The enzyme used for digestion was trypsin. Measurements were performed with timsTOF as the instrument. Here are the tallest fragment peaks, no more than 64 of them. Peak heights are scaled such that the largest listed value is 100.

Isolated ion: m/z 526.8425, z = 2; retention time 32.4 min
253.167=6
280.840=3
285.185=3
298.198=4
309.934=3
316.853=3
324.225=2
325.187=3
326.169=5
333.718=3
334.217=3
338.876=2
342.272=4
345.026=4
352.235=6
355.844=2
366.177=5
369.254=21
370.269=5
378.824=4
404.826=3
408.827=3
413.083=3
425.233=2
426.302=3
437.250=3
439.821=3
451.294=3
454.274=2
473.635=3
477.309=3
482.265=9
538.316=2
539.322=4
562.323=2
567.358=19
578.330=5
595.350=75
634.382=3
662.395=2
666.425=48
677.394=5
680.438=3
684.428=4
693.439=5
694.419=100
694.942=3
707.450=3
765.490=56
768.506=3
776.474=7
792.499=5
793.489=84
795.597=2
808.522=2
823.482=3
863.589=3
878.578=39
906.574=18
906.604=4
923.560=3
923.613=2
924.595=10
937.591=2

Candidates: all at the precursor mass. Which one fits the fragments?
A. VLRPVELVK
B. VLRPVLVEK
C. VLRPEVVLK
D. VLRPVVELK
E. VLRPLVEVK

Choose C, VLRPEVVLK. Match counts for b and y ions: 5 for A, 4 for B, 7 for C, 5 for D and 4 for E.

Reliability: firm, 99%
Annotation:
y5-18(2+): 285.19
internal-PEV: 326.17
y6-18(2+): 333.72
b3-17: 352.24
b3: 369.25
y8(2+): 477.31
a5: 567.36
b5-17: 578.33
b5: 595.35
y6-18: 666.43
b6-17: 677.39
y6: 684.43
b6: 694.42
a7: 765.49
b7-17: 776.47
b7: 793.49
a8: 878.58
b8: 906.57